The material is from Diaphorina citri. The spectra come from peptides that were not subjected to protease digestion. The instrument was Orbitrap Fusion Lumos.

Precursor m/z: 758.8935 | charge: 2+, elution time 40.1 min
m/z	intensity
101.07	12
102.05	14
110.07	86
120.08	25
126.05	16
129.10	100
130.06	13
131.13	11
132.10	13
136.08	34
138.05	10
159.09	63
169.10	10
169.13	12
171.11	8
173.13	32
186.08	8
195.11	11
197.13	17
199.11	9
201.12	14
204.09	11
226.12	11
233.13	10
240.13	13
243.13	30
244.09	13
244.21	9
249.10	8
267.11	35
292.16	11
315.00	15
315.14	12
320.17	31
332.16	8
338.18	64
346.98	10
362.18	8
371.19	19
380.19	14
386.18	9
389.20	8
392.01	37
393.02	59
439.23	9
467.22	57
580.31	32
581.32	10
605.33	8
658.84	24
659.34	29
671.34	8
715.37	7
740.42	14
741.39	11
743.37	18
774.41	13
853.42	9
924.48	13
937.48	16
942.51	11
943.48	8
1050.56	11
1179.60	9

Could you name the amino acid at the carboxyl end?
Leucine or isoleucine, symbol L/I.

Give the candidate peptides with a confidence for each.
{"SLHEIYKAWQEL": "99%"}

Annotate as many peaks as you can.
101.07: Q immonium | 102.05: E immonium | 110.07: H immonium | 132.10: y1 | 136.08: Y immonium | 159.09: W immonium | 173.13: a2 | 201.12: b2 | 243.13: y2-H2O | 249.10: HE-H2O internal | 267.11: HE internal | 292.16: YK internal | 315.14: WQ internal | 320.17: b3-H2O | 338.18: b3 | 362.18: LHE-H2O internal | 371.19: y3-H2O | 380.19: LHE internal | 389.20: y3 | 439.23: a4 | 467.22: b4 | 580.31: b5 | 658.84: y10++ | 659.34: y10++ iso1 | 715.37: y11++ | 743.37: b6 | 774.41: y6 | 924.48: b8-H2O | 937.48: y7 | 942.51: b8 | 1050.56: y8 | 1179.60: y9

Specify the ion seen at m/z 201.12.
m/z 201.12 is identified as b2, representing the first 2 residues (SL), charge 1+.

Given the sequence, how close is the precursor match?
We calculate m/z 758.8934, so the error is +0.2 ppm.